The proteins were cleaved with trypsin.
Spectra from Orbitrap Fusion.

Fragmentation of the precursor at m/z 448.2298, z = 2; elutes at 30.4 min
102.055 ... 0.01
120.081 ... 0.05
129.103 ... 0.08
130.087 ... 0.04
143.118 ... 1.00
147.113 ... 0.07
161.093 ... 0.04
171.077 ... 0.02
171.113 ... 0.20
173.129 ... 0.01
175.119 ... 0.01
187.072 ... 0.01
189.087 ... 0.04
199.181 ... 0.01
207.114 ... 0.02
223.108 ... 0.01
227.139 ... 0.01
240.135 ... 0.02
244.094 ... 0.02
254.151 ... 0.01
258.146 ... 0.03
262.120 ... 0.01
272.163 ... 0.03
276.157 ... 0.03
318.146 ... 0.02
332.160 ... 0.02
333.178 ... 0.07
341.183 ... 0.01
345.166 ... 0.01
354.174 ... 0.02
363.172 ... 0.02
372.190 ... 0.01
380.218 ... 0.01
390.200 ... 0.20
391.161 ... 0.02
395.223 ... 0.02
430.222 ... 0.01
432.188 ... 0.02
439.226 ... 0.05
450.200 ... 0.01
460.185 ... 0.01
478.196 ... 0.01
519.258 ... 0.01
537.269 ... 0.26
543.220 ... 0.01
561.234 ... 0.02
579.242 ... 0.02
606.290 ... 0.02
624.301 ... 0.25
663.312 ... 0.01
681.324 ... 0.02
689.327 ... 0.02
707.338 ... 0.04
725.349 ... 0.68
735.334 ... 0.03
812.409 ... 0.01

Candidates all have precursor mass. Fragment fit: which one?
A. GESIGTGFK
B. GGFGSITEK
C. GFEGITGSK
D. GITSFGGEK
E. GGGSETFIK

Candidate D. b and y ions with a match: 2 for A, 4 for B, 2 for C, 9 for D and 1 for E.

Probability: 99%
Ion assignments: imm E 102.055, imm F 120.081, y1-H2O 129.103, y1-NH3 130.087, a2 143.118, y1 147.113, int(TS-CO) 161.093, int(TS-H2O) 171.077, b2 171.113, int(GE) 187.072, int(TS) 189.087, int(GGE) 244.094, b3-H2O 254.151, y2-H2O 258.146, int(FGG) 262.120, b3 272.163, y2 276.157, y3 333.178, b4-H2O 341.183, y7-H2O^2+ 354.174, y4-H2O 372.190, y4 390.200, int(FGGE) 391.161, prec-H2O^2+ 439.226, y5-H2O 519.258, y5 537.269, y6-H2O 606.290, y6 624.301, y7-H2O 707.338, y7 725.349